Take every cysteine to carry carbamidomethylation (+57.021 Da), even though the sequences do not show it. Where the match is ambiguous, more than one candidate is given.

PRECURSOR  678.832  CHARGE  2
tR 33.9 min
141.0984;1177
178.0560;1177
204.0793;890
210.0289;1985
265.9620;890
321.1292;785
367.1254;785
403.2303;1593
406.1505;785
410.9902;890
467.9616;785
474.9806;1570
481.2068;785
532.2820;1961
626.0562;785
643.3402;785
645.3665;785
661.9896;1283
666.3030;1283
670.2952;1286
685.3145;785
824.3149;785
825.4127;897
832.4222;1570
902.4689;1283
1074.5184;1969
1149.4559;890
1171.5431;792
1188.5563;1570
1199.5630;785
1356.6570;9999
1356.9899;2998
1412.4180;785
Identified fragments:
403.23 → y4
532.28 → y5
645.37 → y6
902.47 → y8
1074.52 → y10
1188.56 → y11
1171.54 → y11-NH3
1356.66 → precursor
Leading candidate: APNGDAWIEAQGK, very high, 99%
Elemental formula: C59H89N17O20
Intensity explained: 42%
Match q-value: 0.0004
Precursor neutral mass: 1355.649 Da
Order not shown by the fragments: A1-P2, G4-D5, A6-W7, A10-K13

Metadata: Protease: trypsin.